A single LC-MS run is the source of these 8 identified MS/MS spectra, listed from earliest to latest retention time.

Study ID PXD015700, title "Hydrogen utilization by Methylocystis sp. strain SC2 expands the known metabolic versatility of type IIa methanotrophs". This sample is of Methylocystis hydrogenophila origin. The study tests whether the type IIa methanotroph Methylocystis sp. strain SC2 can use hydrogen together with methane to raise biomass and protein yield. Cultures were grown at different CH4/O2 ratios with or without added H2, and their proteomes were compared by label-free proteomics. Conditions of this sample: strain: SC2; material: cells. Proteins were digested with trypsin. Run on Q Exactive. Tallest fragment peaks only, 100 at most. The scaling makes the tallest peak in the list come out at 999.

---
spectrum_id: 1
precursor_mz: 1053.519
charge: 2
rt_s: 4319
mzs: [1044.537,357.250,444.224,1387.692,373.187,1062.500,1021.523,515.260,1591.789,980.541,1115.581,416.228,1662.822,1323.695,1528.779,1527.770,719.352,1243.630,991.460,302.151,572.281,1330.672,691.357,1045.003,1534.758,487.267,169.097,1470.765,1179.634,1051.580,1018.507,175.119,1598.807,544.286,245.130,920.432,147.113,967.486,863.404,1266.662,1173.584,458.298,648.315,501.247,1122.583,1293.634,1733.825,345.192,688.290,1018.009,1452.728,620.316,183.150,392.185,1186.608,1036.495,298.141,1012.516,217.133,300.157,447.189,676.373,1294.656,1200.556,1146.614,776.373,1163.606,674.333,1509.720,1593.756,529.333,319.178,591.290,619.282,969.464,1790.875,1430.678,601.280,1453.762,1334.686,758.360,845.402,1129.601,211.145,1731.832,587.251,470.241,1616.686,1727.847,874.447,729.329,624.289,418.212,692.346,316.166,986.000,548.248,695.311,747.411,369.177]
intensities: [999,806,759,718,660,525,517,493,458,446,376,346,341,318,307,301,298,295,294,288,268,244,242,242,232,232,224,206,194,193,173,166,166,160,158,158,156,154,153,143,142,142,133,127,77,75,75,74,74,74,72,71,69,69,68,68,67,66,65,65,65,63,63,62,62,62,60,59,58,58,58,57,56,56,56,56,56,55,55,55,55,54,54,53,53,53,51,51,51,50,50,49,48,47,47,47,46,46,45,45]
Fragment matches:
y1 +K	147.113
y3 +PI	357.250
y4 +T	458.298
y5 +A	529.333
y11	1115.581
y12 +A	1186.608
y13 +G	1243.630
y14 +S	1330.672
y15 +G	1387.692
y16 +F	1534.758
y17 +G	1591.789
y18 +A	1662.822
y19 +A	1733.825
y20 +G	1790.875
y21²⁺ +F	969.464
y22²⁺ +P	1018.009
b2 +AP	169.097
b3 +F	316.166
b4 +G	373.187
b5 +A	444.224
b6 +A	515.260
b7 +G	572.281
b8 +F	719.352
b9 +G	776.373
b10 +S	863.404
b11 +G	920.432
b12 +A	991.460
b9-H2O	758.360
b10-H2O	845.402
a4	345.192
a5	416.228
a6	487.267
a7	544.286
a8	691.357
parent-NH3²⁺	1045.003
int(PI-CO)	183.150
int(PI)	211.145
int(PF-CO)	217.133
int(PF)	245.130
int(PEA)	298.141
int(PFG)	302.151
int(PEAA)	369.177
int(PFGAAG)	501.247
y22²⁺ isotope	1018.507
First choice: APFGAAGFGSGASPEAAMATPIK (prob. 98%)
Matched intensity: 58%
Bonds covered: 16 of 22

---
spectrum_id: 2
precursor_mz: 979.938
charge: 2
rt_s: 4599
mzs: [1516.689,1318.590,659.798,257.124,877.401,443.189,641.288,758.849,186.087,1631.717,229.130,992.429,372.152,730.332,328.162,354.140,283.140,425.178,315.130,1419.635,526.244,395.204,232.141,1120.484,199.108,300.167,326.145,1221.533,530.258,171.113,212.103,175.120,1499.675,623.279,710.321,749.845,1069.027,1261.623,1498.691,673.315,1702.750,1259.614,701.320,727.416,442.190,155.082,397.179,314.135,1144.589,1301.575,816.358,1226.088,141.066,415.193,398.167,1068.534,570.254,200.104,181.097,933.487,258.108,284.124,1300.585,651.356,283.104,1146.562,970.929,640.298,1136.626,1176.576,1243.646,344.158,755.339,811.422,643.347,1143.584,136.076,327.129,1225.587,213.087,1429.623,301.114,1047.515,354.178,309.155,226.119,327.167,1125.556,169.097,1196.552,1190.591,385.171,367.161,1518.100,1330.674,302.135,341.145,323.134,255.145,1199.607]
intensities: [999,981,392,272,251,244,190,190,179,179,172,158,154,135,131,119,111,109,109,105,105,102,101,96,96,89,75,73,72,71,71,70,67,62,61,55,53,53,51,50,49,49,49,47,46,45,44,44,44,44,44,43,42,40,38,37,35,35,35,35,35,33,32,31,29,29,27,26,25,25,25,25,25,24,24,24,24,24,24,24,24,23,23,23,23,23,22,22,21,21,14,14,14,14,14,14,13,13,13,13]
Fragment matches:
y1 +R	175.120
y2 +G	232.141
y3 +Y	395.204
y4 +M	526.244
y5 +F	673.315
y6 +G	730.332
y7 +F	877.401
y8 +D	992.429
y9 +Q	1120.484
y10 +T	1221.533
y11 +P	1318.590
y11²⁺	659.798
y12 +T	1419.635
y12²⁺	710.321
y13 +P	1516.689
y13²⁺	758.849
y14 +D	1631.717
y14²⁺	816.358
y15 +A	1702.750
b3 +AGG	186.087
b4 +A	257.124
b5 +A	328.162
b6 +D	443.189
b8 +PT	641.288
y11-H2O	1300.585
y12-H2O²⁺	701.320
y13-H2O	1498.691
y13-NH3	1499.675
y13-H2O²⁺	749.845
b6-H2O	425.178
b8-H2O	623.279
a4	229.130
a5	300.167
a6	415.193
parent-H2O²⁺	970.929
int(PT-CO)	171.113
int(PT-H2O)	181.097
int(PT)	199.108
int(GAA)	200.104
int(DP)	213.087
int(AAD)	258.108
int(ADP)	284.124
int(PTQ-H2O)	309.155
int(DPT)	314.135
int(GAAD)	315.130
int(PTQ)	327.167
int(ADPT)	385.171
int(PTQD)	442.190
int(PTPTQD)	640.298
immonium Y	136.076
First choice: AGGAADPTPTQDFGFMYGR (prob. 99%)
Matched intensity: 78%
Bonds covered: 16 of 18

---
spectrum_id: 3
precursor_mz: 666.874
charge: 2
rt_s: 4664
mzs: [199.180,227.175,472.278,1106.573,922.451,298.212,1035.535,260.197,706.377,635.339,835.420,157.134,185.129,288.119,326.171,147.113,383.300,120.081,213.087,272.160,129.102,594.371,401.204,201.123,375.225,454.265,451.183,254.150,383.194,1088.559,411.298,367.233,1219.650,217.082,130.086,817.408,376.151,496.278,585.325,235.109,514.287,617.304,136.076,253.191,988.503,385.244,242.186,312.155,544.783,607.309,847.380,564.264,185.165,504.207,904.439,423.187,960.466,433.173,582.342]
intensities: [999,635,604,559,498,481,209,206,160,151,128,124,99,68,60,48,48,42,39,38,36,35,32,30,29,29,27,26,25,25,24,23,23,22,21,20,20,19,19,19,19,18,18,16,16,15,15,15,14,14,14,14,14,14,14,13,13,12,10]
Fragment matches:
y1 +K	147.113
y2 +L	260.197
y3 +D	375.225
y4 +P	472.278
y5 +Y	635.339
y6 +A	706.377
y7 +E	835.420
y8 +S	922.451
y9 +L	1035.535
y10 +A	1106.573
y11 +I	1219.650
b2 +LI	227.175
b3 +A	298.212
b4 +L	411.298
y1-H2O	129.102
y1-NH3	130.086
y2-H2O	242.186
y4-H2O	454.265
y7-H2O	817.408
y8-H2O	904.439
y10-H2O	1088.559
y10-H2O²⁺	544.783
a2	199.180
a4	383.300
int(IA-CO)	157.134
int(IA)	185.129
int(LS)	201.123
int(PD)	213.087
int(SE)	217.082
int(AY)	235.109
int(ALS-H2O)	254.150
int(ALS)	272.160
int(SEA)	288.119
int(PDL)	326.171
int(YPD)	376.151
int(IALS)	385.244
int(ALSE)	401.204
int(SEAY)	451.183
immonium Y	136.076
First choice: LIALSEAYPDLK (prob. 99%)
Matched intensity: 94%
Bonds covered: 11 of 11

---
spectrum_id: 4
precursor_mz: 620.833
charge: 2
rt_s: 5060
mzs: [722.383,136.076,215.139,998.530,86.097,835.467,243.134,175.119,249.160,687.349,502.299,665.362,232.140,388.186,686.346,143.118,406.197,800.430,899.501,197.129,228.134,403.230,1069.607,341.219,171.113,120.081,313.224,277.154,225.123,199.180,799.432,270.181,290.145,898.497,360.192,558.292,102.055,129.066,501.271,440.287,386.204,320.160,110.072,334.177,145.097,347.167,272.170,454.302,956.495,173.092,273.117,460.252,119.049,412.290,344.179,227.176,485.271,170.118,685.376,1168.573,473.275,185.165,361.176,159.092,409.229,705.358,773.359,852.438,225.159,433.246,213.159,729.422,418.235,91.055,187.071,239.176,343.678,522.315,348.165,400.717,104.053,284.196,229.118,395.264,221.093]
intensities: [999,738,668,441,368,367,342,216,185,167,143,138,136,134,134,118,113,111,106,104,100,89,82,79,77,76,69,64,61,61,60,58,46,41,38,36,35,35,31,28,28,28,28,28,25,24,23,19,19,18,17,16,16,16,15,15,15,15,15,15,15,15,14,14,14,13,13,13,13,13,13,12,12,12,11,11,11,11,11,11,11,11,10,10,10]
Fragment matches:
y1 +R	175.119
y2 +D	290.145
y3 +L	403.230
y4 +V	502.299
y5 +Y	665.362
y6 +G	722.383
y7 +L	835.467
y7²⁺	418.235
y8 +Y	998.530
b2 +EI	243.134
b3 +Y	406.197
y2-NH3	273.117
y3-NH3	386.204
y4-NH3	485.271
y6-NH3	705.358
y7-H2O²⁺	409.229
b2-H2O	225.123
b3-H2O	388.186
b4-H2O	501.271
b5-H2O	558.292
a1	102.055
a2	215.139
int(LG-CO)	143.118
int(LG)	171.113
int(VL-CO)	185.165
int(VL)	213.159
int(GY)	221.093
int(LD)	229.118
int(IY-CO)	249.160
int(IY)	277.154
int(GYV)	320.160
int(YLG)	334.177
int(LGYV)	433.246
immonium L/I	86.097
immonium Y	136.076
First choice: EIYLGYVLDR (prob. 99%)
Matched intensity: 74%
Bonds covered: 8 of 9

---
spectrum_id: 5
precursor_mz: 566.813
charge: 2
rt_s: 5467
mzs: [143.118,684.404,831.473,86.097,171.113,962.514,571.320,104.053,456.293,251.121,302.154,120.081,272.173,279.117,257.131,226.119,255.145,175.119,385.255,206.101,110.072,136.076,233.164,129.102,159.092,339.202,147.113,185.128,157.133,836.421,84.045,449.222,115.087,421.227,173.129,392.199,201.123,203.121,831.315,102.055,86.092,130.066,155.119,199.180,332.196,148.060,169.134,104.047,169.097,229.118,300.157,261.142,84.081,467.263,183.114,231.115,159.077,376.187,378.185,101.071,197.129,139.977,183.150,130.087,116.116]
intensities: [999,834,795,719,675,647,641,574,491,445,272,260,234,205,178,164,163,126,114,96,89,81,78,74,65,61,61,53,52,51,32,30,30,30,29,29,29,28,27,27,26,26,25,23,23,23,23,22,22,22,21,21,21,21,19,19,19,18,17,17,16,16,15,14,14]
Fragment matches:
y1 +R	175.119
y2 +P	272.173
y3 +L	385.255
y4 +A	456.293
y5 +D	571.320
y6 +L	684.404
y7 +F	831.473
y8 +M	962.514
b2 +AV	171.113
b3 +M	302.154
b4 +F	449.222
y2-NH3	255.145
a2	143.118
a4	421.227
int(AL-CO)	157.133
int(AL)	185.128
int(LD-CO)	201.123
int(VM-CO)	203.121
int(LD)	229.118
int(VM)	231.115
int(MF-CO)	251.121
int(MF)	279.117
int(LDA)	300.157
int(FLD)	376.187
int(VMF)	378.185
int(MFL)	392.199
immonium L/I	86.097
immonium M	104.053
immonium F	120.081
First choice: AVMFLDALPR (prob. 99%)
Matched intensity: 85%
Bonds covered: 8 of 9

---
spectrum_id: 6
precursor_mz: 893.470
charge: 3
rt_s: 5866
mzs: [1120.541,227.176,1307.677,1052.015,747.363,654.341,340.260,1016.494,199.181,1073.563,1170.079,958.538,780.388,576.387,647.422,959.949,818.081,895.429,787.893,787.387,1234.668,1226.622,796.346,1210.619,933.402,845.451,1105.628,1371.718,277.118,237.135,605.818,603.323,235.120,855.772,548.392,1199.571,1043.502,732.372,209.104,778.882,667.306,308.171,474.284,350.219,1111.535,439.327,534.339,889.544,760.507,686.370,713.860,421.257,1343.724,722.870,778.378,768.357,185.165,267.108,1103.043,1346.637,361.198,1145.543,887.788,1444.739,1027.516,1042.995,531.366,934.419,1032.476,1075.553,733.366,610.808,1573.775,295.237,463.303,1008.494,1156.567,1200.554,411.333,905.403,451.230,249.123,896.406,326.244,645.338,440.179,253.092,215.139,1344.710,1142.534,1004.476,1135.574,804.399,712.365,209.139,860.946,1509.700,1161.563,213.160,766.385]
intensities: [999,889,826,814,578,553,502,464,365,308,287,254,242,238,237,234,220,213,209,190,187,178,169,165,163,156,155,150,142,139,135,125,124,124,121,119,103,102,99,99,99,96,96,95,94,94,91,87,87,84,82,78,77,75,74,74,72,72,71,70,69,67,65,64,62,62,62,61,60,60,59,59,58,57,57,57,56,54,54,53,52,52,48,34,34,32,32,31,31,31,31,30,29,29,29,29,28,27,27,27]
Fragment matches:
y2 +WR	361.198
y3 +I	474.284
y4 +E	603.323
y5 +E	732.372
y6 +L	845.451
y7 +L	958.538
y8 +D	1073.563
y9 +H	1210.619
y9²⁺	605.818
y10 +P	1307.677
y10²⁺	654.341
y11 +H	1444.739
y11²⁺	722.870
y12 +E	1573.775
y12²⁺	787.387
y14²⁺ +TD	895.429
y15²⁺ +E	959.949
y16²⁺ +L	1016.494
y17²⁺ +A	1052.015
y18²⁺ +H	1120.541
y19²⁺ +V	1170.079
y19³⁺	780.388
y20²⁺ +I	1226.622
y20³⁺	818.081
y21³⁺ +L	855.772
b2 +IL	227.176
b3 +I	340.260
b4 +V	439.327
b5 +H	576.387
b6 +A	647.422
b7 +L	760.507
b8 +E	889.544
b10 +TD	1105.628
b11 +E	1234.668
b12 +H	1371.718
b12²⁺	686.370
b15²⁺ +PHD	860.946
y10-H2O²⁺	645.338
y11-H2O²⁺	713.860
y12-H2O²⁺	778.378
y12-NH3²⁺	778.882
y17-H2O²⁺	1042.995
y17-NH3²⁺	1043.502
y18-H2O²⁺	1111.535
y19-NH3²⁺	1161.563
a2	199.181
a4	411.333
a5	548.392
a12	1343.724
parent-NH3³⁺	887.788
int(IV-CO)	185.165
int(HA)	209.104
int(VH-CO)	209.139
int(IV)	213.160
int(HP)	235.120
int(VH)	237.135
int(HD)	253.092
int(EH)	267.108
int(VHA)	308.171
int(LIV)	326.244
int(IVH)	350.219
int(IVHA)	421.257
int(HALE)	451.230
int(LIVH)	463.303
y12²⁺ isotope	787.893
First choice: ILIVHALETDEHPHDLLEEIWR (prob. 99%)
Matched intensity: 82%
Bonds covered: 19 of 21

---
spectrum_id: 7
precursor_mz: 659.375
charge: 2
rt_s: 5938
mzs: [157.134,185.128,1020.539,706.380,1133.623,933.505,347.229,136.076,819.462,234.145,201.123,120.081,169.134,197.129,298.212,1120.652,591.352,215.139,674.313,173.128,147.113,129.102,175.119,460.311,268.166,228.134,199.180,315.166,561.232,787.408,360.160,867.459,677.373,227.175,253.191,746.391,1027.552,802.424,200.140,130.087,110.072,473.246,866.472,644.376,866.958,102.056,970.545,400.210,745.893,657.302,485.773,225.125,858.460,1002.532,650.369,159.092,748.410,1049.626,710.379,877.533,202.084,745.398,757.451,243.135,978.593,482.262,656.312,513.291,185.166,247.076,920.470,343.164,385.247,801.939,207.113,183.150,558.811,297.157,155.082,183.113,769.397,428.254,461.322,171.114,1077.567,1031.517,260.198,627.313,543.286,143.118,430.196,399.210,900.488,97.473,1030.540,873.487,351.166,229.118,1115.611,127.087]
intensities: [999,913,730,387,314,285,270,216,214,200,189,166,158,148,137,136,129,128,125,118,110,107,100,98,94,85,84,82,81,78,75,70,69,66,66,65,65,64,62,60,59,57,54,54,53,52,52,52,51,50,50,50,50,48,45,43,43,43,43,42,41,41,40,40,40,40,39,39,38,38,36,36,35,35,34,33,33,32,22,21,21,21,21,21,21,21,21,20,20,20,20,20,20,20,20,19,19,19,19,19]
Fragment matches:
y1 +K	147.113
y2 +S	234.145
y3 +L	347.229
y4 +I	460.311
y5 +M	591.352
y6 +D	706.380
y7 +I	819.462
y8 +N	933.505
y9 +S	1020.539
y10 +L	1133.623
b2 +AL	185.128
b3 +L	298.212
b4 +S	385.247
y1-H2O	129.102
y1-NH3	130.087
y9-H2O	1002.532
y10-H2O	1115.611
b5-NH3	482.262
a2	157.134
parent-H2O²⁺	650.369
int(LS-CO)	173.128
int(LS-H2O)	183.113
int(LL-CO)	199.180
int(NI-CO)	200.140
int(LS)	201.123
int(SN)	202.084
int(LL)	227.175
int(NI)	228.134
int(ID)	229.118
int(DM)	247.076
int(LSN-H2O)	297.157
int(LSN)	315.166
int(NID)	343.164
int(IDM)	360.160
int(SNID)	430.196
First choice: ALLSNIDMILSK (prob. 99%)
Matched intensity: 63%
Bonds covered: 10 of 11

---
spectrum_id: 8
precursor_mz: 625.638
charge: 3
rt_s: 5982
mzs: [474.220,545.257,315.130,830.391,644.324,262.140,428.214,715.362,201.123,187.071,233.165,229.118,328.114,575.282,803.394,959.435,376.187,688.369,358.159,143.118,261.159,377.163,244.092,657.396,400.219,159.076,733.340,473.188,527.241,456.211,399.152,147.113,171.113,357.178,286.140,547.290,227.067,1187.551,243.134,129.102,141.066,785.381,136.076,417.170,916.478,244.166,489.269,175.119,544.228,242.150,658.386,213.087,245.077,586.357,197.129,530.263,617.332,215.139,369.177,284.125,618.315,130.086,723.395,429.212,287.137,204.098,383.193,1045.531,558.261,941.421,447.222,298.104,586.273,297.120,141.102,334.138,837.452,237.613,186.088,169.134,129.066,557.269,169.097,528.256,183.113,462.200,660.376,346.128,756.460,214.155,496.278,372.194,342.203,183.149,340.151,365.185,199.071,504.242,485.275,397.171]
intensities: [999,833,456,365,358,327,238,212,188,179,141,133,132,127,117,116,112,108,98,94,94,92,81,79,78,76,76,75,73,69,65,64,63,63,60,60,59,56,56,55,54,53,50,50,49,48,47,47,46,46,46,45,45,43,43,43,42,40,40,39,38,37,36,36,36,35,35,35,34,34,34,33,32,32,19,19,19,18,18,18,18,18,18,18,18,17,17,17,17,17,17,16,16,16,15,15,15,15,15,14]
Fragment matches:
y1 +K	147.113
y2 +D	262.140
y3 +D	377.163
y4 +P	474.220
y4²⁺	237.613
y5 +A	545.257
y6 +V	644.324
y7 +A	715.362
y8 +D	830.391
y9 +E	959.435
y11 +DL	1187.551
b2 +AD	187.071
b3 +Q	315.130
b4 +I	428.214
b5 +F	575.282
b6 +L	688.369
b7 +D	803.394
b8 +L	916.478
y1-H2O	129.102
y1-NH3	130.086
y4-H2O	456.211
y5-H2O	527.241
y9-H2O	941.421
b3-H2O	297.120
b3-NH3	298.104
b5-H2O	557.269
b5-NH3	558.261
b7-H2O	785.381
a2	159.076
a3	287.137
a4	400.219
a5	547.290
a6	660.376
int(AP-CO)	141.102
int(AV-CO)	143.118
int(AP)	169.097
int(AV)	171.113
int(LD-CO)	201.123
int(PD)	213.087
int(QI-CO)	214.155
int(LE-CO)	215.139
int(ED-H2O)	227.067
int(LD)	229.118
int(IF-CO)	233.165
int(QI)	242.150
int(LE)	243.134
int(DQ)	244.092
int(ED)	245.077
int(IF)	261.159
int(APD)	284.125
int(DAV)	286.140
int(PDD)	328.114
int(DLE-H2O)	340.151
int(LDL)	342.203
int(DQI)	357.178
int(DLE)	358.159
int(FLD)	376.187
int(VAPD)	383.193
int(APDD)	399.152
int(DLED)	473.188
int(IFLD)	489.269
int(DQIF)	504.242
First choice: ADQIFLDLEDAVAPDDK (prob. 99%)
Matched intensity: 86%
Bonds covered: 15 of 16